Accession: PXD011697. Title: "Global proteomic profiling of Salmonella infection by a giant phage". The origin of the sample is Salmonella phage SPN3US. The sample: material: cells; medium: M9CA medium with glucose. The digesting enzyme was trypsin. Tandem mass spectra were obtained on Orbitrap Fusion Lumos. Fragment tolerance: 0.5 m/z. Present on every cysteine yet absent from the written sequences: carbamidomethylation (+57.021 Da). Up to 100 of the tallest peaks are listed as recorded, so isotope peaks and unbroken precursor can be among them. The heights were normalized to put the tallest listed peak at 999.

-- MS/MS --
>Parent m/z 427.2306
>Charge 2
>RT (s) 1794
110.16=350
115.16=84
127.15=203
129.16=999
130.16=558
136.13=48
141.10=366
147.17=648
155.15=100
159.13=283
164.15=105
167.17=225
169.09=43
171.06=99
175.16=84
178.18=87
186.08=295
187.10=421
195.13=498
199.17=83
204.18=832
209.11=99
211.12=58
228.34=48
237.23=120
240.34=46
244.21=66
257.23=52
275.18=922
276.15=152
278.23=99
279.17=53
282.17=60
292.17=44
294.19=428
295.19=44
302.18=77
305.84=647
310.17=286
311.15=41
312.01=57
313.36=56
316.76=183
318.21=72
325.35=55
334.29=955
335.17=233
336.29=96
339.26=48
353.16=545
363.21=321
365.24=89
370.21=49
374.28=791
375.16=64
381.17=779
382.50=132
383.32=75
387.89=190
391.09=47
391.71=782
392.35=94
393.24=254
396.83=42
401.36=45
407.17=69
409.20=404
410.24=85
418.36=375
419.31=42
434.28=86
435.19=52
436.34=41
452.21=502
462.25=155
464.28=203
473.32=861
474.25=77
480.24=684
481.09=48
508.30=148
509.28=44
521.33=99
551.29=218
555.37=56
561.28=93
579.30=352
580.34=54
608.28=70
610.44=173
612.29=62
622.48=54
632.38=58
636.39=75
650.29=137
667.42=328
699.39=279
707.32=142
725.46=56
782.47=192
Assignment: ADGHVVAGK 0.99
Chemical formula: C36H60N12O12 | Calculated mass: 852.4454 Da | Mass error: +1.5 ppm
Interpreted peaks: 147.17 y1, 204.18 y2, 275.18 y3, 374.28 y4, 473.32 y5, 237.23 y5++, 610.44 y6, 305.84 y6++, 667.42 y7, 334.29 y7++, 782.47 y8, 391.71 y8++, 187.10 b2, 244.21 b3, 381.17 b4, 480.24 b5, 579.30 b6, 650.29 b7, 707.32 b8, 129.16 y1-H2O, 186.08 y2-H2O, 257.23 y3-H2O, 169.09 b2-H2O, 363.21 b4-H2O, 462.25 b5-H2O, 561.28 b6-H2O, 632.38 b7-H2O, 159.13 a2, 551.29 a6, 418.36 parent-H2O++, 110.16 imm. H, 375.16 y4 isotope, 474.25 y5 isotope, 481.09 b5 isotope, 580.34 b6 isotope